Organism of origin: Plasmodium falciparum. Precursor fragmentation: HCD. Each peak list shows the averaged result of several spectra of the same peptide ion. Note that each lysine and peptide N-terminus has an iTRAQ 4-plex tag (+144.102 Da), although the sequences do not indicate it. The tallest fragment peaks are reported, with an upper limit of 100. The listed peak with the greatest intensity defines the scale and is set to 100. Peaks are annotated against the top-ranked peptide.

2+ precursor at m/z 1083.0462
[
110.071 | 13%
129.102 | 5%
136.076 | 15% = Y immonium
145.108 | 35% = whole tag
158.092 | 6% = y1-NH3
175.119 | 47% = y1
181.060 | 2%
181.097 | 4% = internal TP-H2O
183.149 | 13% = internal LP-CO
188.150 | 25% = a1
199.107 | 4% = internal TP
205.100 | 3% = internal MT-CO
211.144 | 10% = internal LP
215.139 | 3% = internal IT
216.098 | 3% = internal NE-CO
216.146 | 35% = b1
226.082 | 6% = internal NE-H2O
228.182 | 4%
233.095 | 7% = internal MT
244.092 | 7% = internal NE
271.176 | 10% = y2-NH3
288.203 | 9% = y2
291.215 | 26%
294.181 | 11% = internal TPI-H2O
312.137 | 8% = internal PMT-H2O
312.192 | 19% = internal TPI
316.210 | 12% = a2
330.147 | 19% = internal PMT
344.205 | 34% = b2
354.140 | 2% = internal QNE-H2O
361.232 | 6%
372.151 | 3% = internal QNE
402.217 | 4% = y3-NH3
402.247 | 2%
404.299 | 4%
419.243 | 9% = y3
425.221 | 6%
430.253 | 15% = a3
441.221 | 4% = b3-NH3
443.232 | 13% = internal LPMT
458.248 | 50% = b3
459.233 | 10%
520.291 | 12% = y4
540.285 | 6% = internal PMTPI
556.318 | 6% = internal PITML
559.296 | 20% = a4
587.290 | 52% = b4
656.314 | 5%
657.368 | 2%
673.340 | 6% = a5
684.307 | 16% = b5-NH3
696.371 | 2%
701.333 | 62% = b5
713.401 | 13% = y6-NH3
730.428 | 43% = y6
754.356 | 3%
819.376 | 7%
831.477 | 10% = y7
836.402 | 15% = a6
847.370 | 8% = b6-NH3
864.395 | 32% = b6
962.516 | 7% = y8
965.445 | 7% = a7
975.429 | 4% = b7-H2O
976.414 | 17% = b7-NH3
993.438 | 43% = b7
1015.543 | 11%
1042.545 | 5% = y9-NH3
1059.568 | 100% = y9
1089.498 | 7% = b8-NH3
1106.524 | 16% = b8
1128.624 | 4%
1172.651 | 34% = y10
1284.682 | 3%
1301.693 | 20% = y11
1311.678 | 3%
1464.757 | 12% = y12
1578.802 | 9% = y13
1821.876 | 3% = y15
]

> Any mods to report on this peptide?
No, there is none to report.

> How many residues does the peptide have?
Its length is 17 residues.

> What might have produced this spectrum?
AQNENYELPMTPITMLR
Confidence: 0.99
Runners-up: none in contention

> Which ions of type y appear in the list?
y1, y2, y3, y4, y6, y7, y8, y9, y10, y11, y12, y13 and y15.

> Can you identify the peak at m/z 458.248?
The ion b3 gives the peak at m/z 458.248; it corresponds to the first 3 residues (AQN), charge 1+.

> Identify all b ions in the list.
b1, b2, b3, b4, b5, b6, b7 and b8.